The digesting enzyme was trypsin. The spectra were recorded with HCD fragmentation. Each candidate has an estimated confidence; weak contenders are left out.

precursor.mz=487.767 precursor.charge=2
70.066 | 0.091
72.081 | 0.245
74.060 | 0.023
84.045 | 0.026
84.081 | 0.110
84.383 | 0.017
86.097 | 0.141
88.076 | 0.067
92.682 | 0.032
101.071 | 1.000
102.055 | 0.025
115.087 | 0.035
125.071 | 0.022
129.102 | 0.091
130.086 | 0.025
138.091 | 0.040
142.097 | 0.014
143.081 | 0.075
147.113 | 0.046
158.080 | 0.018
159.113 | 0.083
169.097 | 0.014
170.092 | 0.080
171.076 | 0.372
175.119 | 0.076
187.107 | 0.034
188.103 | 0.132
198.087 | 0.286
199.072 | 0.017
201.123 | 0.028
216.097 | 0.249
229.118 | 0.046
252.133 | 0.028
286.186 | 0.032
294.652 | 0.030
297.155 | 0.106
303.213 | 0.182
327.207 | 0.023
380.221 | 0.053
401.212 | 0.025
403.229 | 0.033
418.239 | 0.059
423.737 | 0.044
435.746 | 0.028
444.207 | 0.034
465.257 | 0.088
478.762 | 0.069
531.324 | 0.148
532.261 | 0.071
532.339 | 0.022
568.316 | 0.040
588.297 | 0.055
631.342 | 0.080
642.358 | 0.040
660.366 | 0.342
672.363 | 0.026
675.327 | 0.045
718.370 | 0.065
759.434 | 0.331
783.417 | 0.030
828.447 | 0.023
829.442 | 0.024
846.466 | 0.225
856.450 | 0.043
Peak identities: 147.113 y(1) +K, 303.213 y(2) +R, 418.239 y(3) +D, 531.324 y(4) +I, 660.366 y(5) +E, 759.434 y(6) +V, 380.221 y(6)++, 846.466 y(7) +S, 423.737 y(7)++, 216.097 b(2) +(cam)-AS, 444.207 b(4) +VE, 129.102 y(1)-H2O, 130.086 y(1)-NH3, 286.186 y(2)-NH3, 401.212 y(3)-NH3, 642.358 y(5)-H2O, 829.442 y(7)-NH3, 198.087 b(2)-H2O, 297.155 b(3)-H2O, 101.071 a(1), 188.103 a(2), 478.762 precursor-H2O++, 159.113 internal SV-CO, 169.097 internal SV-H2O, 187.107 internal SV, 201.123 internal VE-CO, 229.118 internal VE, 72.081 V immonium, 84.045 E-H2O immonium, 84.081 K-NH3 immonium, 86.097 L/I immonium, 102.055 E immonium
Sequence: (cam)-ASVEIDRK
Posterior probability: 85%
Competing matches: n/a
PTMs: carbamidomethylation on the N-terminus; Elemental formula: C40H71N13O15; Monoisotopic mass: 973.5193 Da; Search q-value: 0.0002